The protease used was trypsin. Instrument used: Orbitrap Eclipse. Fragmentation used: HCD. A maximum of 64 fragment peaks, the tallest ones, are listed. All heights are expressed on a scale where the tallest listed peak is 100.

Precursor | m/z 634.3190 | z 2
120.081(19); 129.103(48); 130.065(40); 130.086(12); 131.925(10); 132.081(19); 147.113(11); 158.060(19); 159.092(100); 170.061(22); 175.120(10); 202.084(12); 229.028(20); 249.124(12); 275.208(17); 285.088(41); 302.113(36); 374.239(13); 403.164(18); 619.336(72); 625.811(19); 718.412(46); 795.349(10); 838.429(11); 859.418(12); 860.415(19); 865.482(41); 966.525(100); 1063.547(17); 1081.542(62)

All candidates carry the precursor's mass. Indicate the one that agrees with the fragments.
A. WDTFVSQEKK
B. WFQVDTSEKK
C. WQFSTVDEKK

A, which is WDTFVSQEKK. The b and y ion matches total 9 for A, 3 for B and 3 for C.

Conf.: confident, 99%
Identified fragments: 120.081 = Imm-F, 129.103 = y1-H2O, 130.086 = y1-NH3, 147.113 = y1, 159.092 = Imm-W, 249.124 = int TF, 275.208 = y2, 302.113 = b2, 403.164 = b3, 619.336 = y5, 625.811 = precursor-NH3^2+, 718.412 = y6, 865.482 = y7, 966.525 = y8, 1063.547 = y9-H2O, 1081.542 = y9